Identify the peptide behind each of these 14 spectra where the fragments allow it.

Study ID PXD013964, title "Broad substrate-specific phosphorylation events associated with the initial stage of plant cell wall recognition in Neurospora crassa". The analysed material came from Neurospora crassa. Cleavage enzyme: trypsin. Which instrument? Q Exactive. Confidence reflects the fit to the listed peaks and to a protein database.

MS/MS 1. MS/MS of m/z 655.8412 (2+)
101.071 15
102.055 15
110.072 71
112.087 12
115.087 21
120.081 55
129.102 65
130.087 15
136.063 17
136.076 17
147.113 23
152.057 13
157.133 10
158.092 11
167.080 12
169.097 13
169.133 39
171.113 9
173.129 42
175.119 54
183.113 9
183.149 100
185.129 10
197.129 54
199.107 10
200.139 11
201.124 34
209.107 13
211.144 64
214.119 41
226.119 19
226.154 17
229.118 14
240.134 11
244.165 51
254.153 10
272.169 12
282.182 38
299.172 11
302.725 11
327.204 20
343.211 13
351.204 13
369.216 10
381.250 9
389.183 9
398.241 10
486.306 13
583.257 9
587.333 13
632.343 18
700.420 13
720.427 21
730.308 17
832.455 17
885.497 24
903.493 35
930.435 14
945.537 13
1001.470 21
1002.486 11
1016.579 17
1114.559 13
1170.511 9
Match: VPLASIFSAT[Phospho]PK 95%
Ions assigned:
ion	m/z
F immonium	120.081
y1-H2O	129.102
y1-NH3	130.087
y1	147.113
a2	169.133
b2	197.129
y2-H2O	226.154
y2	244.165
int PLA	282.182
y3-H3PO4	327.204
int PLAS	369.216
b4	381.250
y4-H3PO4	398.241
y5	583.257
y6-H3PO4	632.343
y8-H3PO4	832.455
y9-H3PO4	903.493
y8	930.435
y9	1001.470
y10-H3PO4	1016.579
y10	1114.559

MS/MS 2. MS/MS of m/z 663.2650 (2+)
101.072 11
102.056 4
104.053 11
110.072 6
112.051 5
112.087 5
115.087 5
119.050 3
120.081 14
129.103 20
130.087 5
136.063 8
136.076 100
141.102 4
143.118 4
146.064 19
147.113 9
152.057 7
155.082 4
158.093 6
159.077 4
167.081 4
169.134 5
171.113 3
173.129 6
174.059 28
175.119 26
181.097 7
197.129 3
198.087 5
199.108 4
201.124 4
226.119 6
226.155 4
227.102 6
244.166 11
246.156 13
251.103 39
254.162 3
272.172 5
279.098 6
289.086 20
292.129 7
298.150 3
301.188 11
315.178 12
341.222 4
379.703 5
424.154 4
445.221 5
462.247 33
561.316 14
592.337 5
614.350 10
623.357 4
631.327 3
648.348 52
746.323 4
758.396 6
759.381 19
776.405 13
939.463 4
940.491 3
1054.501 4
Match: [Acetyl]-MDYQSVFS[Phospho]AR 99%
Ions assigned:
ion	m/z
Q immonium	101.072
M immonium	104.053
R-NH3 immonium	112.087
F immonium	120.081
Y immonium	136.076
a1	146.064
y1-NH3	158.093
b1	174.059
y1	175.119
y2	246.156
int DY-CO	251.103
int DY	279.098
b2	289.086
int YQ	292.129
y3-H3PO4	315.178
a3	424.154
y4-H3PO4	462.247
y5-H3PO4	561.316
y6-H3PO4	648.348
y6	746.323
y7-H3PO4	776.405
y8-H3PO4	939.463
y9-H3PO4	1054.501

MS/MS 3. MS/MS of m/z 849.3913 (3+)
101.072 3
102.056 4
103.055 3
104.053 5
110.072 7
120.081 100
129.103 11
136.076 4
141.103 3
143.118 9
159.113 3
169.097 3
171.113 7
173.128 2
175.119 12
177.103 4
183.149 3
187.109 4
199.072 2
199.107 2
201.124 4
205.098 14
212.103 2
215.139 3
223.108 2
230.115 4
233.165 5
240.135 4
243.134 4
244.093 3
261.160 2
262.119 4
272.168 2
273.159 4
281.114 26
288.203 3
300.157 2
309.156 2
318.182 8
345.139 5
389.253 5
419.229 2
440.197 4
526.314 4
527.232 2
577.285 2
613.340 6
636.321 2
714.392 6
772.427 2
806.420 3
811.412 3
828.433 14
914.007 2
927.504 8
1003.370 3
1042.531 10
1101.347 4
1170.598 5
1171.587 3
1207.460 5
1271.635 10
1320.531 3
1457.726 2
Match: FGLES[Phospho]SSLGMSVTQDVNTSHTLR 35% / FGLESSS[Phospho]LGMSVTQDVNTSHTLR 30% / FGLESS[Phospho]SLGMSVTQDVNTSHTLR 25% / FGLESSSLGMS[Phospho]VTQDVNTSHTLR 10%
The doubt is over which residue is modified.
Ions assigned for the first candidate:
ion	m/z
Q immonium	101.072
E immonium	102.056
M immonium	104.053
H immonium	110.072
F immonium	120.081
int GL-CO	143.118
int SV-CO	159.113
int SV-H2O	169.097
int GL	171.113
int SL-CO	173.128
y1	175.119
a2	177.103
int SV	187.109
int SL	201.124
b2	205.098
int TQ-H2O	212.103
int TL	215.139
int TQ	230.115
int LE	243.134
int QD	244.093
y2	288.203
int GLE	300.157
b3	318.182
int TQD	345.139
y3	389.253
y4	526.314
y10-NH3²⁺	577.285
y5	613.340
y11²⁺	636.321
y6	714.392
y7-NH3	811.412
y7	828.433
y8	927.504
y9	1042.531
y10	1170.598
y11	1271.635
y13	1457.726

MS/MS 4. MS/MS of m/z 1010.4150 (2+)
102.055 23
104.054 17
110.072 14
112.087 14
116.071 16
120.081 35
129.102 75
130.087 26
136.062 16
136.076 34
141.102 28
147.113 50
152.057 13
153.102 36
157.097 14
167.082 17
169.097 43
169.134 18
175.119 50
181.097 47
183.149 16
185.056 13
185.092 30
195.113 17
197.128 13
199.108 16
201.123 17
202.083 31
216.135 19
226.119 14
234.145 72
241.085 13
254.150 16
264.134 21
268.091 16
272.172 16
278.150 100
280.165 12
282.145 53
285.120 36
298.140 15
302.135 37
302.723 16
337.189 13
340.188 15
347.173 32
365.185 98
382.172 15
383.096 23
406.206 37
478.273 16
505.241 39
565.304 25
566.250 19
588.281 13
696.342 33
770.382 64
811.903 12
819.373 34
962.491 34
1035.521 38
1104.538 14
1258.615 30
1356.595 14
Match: SNT[Phospho]PPSPGS[Phospho]PLEMSIMSK 98%
Ions assigned:
ion	m/z
E immonium	102.055
M immonium	104.054
y1-H2O	129.102
y1-NH3	130.087
y1	147.113
b2-NH3	185.056
b2	202.083
y2-H2O	216.135
y2	234.145
int PPS-H2O	264.134
int PPS	282.145
b3-H3PO4	285.120
int PLE	340.188
y3-H2O	347.173
y3	365.185
b4-H3PO4	382.172
b3	383.096
y4	478.273
y5	565.304
y6	696.342
y15-H3PO4²⁺	770.382
y15²⁺	819.373
y9	1035.521
y10-H3PO4	1104.538
y12-H3PO4	1258.615
y12	1356.595

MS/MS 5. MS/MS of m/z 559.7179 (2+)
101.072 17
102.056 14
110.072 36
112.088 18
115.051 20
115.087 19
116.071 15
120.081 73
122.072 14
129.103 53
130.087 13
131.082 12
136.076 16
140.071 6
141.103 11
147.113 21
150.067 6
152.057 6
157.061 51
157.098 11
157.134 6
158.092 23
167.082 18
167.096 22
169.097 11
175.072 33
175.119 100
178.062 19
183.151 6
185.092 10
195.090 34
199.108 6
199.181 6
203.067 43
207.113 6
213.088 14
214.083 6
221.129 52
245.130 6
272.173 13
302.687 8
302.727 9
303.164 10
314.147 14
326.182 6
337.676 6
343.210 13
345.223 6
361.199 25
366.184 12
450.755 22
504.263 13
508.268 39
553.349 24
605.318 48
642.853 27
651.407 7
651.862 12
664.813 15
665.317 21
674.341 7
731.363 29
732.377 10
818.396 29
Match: SDSGS[Phospho]PFWR 99%
Ions assigned:
ion	m/z
R-NH3 immonium	112.088
F immonium	120.081
y1-NH3	158.092
a2	175.072
y1	175.119
b2	203.067
y4²⁺	303.164
y5-H3PO4²⁺	337.676
y2	361.199
y6-H3PO4²⁺	366.184
y3	508.268
y4	605.318
y5-H3PO4	674.341
y6-H3PO4	731.363
y7-H3PO4	818.396

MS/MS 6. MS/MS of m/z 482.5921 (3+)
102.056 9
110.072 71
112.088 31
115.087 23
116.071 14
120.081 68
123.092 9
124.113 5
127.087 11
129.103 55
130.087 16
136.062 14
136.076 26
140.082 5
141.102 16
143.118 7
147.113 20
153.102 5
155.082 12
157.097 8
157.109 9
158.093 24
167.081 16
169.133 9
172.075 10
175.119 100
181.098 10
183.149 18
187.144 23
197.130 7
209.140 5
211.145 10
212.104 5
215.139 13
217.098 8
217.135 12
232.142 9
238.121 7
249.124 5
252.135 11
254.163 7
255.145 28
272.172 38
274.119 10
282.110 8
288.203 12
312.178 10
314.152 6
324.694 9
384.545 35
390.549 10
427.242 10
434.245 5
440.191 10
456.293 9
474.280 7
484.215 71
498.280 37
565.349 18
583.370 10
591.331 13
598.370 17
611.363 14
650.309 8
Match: RQAAAIATT[Phospho]PIPR 85% / RQAAAIAT[Phospho]TPIPR 10%
The doubt is over which residue is modified.
Ions assigned for the first candidate:
ion	m/z
R-NH3 immonium	112.088
y1-H2O	157.109
y1-NH3	158.093
y1	175.119
y2-H2O	254.163
y2-NH3	255.145
y2	272.172
b4	427.242
b5	498.280
y5-H3PO4	565.349
a6	583.370
b6	611.363

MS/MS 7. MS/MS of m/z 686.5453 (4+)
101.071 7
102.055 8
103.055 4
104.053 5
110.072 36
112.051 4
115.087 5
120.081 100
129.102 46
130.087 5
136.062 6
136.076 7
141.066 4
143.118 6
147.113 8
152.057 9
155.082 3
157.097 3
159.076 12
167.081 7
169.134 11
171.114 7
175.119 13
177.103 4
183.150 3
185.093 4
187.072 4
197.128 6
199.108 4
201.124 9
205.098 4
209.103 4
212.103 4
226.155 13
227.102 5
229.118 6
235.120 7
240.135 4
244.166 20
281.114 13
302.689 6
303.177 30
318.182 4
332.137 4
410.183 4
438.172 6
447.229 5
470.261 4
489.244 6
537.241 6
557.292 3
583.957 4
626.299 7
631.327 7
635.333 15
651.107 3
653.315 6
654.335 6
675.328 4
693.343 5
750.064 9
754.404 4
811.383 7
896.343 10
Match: GDQHVEDDPKSDSELS[Phospho]LGQHADQR 45% / GDQHVEDDPKSDS[Phospho]ELSLGQHADQR 25% / GDQHVEDDPKS[Phospho]DSELSLGQHADQR 20%
The doubt is over which residue is modified.
Ions assigned for the first candidate:
ion	m/z
Q immonium	101.071
E immonium	102.055
H immonium	110.072
y1	175.119
y2	303.177
b4	438.172
y4	489.244
b5	537.241
y5	626.299
y7	811.383
b8	896.343

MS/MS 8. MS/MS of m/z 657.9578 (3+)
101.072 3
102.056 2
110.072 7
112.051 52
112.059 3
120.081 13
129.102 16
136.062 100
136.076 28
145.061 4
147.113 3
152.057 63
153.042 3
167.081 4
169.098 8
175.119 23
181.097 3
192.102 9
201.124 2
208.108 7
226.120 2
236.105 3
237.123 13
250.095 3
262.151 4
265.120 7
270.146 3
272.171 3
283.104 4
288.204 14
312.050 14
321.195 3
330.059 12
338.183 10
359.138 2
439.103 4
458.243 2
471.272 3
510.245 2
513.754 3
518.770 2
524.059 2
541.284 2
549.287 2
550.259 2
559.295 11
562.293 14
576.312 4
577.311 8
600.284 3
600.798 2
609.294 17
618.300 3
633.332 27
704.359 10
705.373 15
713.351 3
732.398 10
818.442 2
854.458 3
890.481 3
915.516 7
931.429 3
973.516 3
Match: YTGKGS[Phospho]QVT[Phospho]GTVASNVSR 75% / YTGKGS[Phospho]QVTGT[Phospho]VASNVSR 5%
The doubt is over which residue is modified.
Ions assigned for the first candidate:
ion	m/z
Q immonium	101.072
Y immonium	136.076
y1	175.119
a2	237.123
y2	262.151
b2	265.120
y4-NH3	458.243
y5	562.293
y6	633.332
y7	732.398
y9	890.481
y10-H3PO4	973.516

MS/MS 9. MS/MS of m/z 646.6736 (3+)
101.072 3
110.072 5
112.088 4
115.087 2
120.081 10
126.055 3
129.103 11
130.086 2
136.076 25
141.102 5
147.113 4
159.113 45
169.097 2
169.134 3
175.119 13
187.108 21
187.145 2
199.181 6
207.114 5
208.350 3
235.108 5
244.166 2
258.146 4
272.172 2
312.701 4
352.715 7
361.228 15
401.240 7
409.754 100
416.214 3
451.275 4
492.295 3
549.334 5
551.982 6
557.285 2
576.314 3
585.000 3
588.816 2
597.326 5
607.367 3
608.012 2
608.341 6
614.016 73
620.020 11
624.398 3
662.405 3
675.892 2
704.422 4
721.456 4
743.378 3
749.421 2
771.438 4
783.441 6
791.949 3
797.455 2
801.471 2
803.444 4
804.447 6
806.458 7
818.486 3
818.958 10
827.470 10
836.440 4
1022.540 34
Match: SVASQNRPVT[Phospho]PPPRVPR 99%
Ions assigned:
ion	m/z
Q immonium	101.072
R-NH3 immonium	112.088
a2	159.113
b2-H2O	169.097
y1	175.119
b2	187.108
b3	258.146
y2	272.172
y5²⁺	312.701
y6-NH3²⁺	352.715
y6²⁺	361.228
y7-NH3²⁺	401.240
y7²⁺	409.754
y8-H3PO4²⁺	451.275
y10-H3PO4²⁺	549.334
y5-NH3	607.367
precursor-H3PO4³⁺	614.016
y5	624.398
y6-NH3	704.422
b7	743.378
y14-H3PO4²⁺	791.949
y7-NH3	801.471
y15-H3PO4²⁺	827.470
b10-H3PO4	1022.540

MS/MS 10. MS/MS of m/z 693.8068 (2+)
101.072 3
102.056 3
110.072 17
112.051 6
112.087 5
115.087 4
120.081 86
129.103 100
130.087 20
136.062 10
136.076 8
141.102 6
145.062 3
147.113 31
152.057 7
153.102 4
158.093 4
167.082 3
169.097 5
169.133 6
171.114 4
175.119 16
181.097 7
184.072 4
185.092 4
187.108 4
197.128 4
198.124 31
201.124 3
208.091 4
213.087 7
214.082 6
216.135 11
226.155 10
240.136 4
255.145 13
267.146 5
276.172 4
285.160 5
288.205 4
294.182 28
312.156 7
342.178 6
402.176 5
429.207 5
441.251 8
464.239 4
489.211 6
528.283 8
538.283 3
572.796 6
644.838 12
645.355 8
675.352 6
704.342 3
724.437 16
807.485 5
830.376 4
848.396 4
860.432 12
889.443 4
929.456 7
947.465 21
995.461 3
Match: SGS[Phospho]KSGGAFSFFK 95%
Ions assigned:
ion	m/z
F immonium	120.081
y1-H2O	129.103
y1-NH3	130.087
b2	145.062
y1	147.113
b3-H3PO4	214.082
y2-H2O	276.172
y2	294.182
b4-H3PO4	342.178
b5-H3PO4	429.207
y3	441.251
y4	528.283
y10²⁺	538.283
y11-H3PO4²⁺	572.796
y5	675.352
b10-H3PO4	848.396
y8	860.432
y9-H2O	929.456
y9	947.465
b11-H3PO4	995.461

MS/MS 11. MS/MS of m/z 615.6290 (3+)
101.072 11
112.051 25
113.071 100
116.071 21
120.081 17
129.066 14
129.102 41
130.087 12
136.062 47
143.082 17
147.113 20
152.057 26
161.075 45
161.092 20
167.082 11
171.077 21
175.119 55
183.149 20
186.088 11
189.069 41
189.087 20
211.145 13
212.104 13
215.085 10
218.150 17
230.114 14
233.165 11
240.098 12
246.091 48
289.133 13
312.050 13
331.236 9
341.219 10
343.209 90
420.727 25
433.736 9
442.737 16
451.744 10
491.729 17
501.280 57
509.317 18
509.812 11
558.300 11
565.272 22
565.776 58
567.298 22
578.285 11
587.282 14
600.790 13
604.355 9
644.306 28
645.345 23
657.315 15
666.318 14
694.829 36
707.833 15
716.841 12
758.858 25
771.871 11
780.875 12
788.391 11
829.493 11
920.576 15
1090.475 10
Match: STSS[Phospho]LGQSSTSKLPQTR 40% / STS[Phospho]SLGQSSTSKLPQTR 30% / S[Phospho]TSSLGQSSTSKLPQTR 10%
The doubt is over which residue is modified.
Ions assigned for the first candidate:
ion	m/z
Q immonium	101.072
a2	161.092
b2-H2O	171.077
y1	175.119
b2	189.087
y4	501.280
y12²⁺	645.345
y7	829.493

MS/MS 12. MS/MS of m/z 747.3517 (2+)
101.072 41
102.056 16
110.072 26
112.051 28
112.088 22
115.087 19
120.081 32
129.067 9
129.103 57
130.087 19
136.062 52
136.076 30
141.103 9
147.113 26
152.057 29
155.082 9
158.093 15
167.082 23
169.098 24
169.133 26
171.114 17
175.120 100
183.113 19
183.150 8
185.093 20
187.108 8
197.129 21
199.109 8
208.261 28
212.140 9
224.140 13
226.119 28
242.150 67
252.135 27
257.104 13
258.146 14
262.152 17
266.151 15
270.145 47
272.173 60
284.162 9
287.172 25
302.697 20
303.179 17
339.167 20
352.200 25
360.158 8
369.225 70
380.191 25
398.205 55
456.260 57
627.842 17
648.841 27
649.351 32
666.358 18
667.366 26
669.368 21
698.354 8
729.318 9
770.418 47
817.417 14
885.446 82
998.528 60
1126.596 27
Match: SS[Phospho]LQIDTNVSPPR 65% / S[Phospho]SLQIDTNVSPPR 35%
The doubt is over which residue is modified.
Ions assigned for the first candidate:
ion	m/z
Q immonium	101.072
R-NH3 immonium	112.088
y1-NH3	158.093
y1	175.120
int VSP-H2O	266.151
b3-H3PO4	270.145
y2	272.173
int VSP	284.162
y3-NH3	352.200
y3	369.225
b4-H3PO4	398.205
y4	456.260
y6	669.368
y7	770.418
y8	885.446
y9	998.528
y10	1126.596

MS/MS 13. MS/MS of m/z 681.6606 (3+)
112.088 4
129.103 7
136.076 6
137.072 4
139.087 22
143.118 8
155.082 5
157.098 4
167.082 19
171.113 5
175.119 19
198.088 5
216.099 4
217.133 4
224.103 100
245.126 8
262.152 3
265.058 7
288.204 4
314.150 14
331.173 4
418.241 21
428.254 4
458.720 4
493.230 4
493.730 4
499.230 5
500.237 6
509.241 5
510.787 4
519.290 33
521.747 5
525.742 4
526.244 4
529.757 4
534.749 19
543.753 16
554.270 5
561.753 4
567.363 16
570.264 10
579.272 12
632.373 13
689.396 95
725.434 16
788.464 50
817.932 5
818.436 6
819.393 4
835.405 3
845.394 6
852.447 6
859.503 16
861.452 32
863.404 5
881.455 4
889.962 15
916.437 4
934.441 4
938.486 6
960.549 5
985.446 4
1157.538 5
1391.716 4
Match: S[Phospho]PGSSRPGYNTAVGLTGVSR 99%
Ions assigned:
ion	m/z
R-NH3 immonium	112.088
int VG-CO	129.103
Y immonium	136.076
int AV-CO	143.118
int PG	155.082
int VG	157.098
b2-H3PO4	167.082
int AV	171.113
y1	175.119
int NT-H2O	198.088
int NT	216.099
b3-H3PO4	224.103
y2-NH3	245.126
y2	262.152
b2	265.058
int SSR	331.173
y4	418.241
b10-H3PO4²⁺	493.230
b10-H3PO4²⁺+i	493.730
y5	519.290
b11-H3PO4²⁺	543.753
b6-H3PO4	554.270
b12-H3PO4²⁺	579.272
y6	632.373
y7	689.396
y8	788.464
y16²⁺	817.932
y16²⁺+i	818.436
y17-H2O²⁺	852.447
y9	859.503
y17²⁺	861.452
y18-NH3²⁺	881.455
y18²⁺	889.962
y19²⁺	938.486
y10	960.549
b10-H3PO4	985.446
b12-H3PO4	1157.538
y14	1391.716

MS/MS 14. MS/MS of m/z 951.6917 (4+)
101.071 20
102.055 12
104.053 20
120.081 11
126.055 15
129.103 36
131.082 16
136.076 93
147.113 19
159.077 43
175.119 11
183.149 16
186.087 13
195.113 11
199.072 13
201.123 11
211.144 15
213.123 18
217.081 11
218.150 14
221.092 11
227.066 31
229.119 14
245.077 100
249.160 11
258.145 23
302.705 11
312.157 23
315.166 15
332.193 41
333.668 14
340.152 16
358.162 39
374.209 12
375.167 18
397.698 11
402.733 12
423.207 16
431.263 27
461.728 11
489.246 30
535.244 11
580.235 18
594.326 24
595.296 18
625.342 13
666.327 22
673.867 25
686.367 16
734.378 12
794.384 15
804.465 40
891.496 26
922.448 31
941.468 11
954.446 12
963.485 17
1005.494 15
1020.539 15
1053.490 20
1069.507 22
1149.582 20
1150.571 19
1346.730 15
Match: SAVPPPMTAAQQMPPPQS[Phospho]PEM[Oxidation]ASGAVEESPLYVNAK 50% / SAVPPPMT[Phospho]AAQQMPPPQSPEM[Oxidation]ASGAVEESPLYVNAK 20% / SAVPPPMT[Phospho]AAQQM[Oxidation]PPPQSPEMASGAVEESPLYVNAK 10% / SAVPPPM[Oxidation]T[Phospho]AAQQMPPPQSPEMASGAVEESPLYVNAK 5%
The doubt is over which residue is modified.
Ions assigned for the first candidate:
ion	m/z
Q immonium	101.071
E immonium	102.055
M immonium	104.053
y1-H2O	129.103
a2	131.082
Y immonium	136.076
y1	147.113
b2	159.077
y2-NH3	201.123
y2	218.150
b3	258.145
y3-NH3	315.166
y3	332.193
int VEE-H2O	340.152
int VEE	358.162
int PLY	374.209
y7²⁺	402.733
int PPPM	423.207
y4	431.263
y5	594.326
int PPPMTA	595.296
y7	804.465
y8	891.496
y9	1020.539
y10	1149.582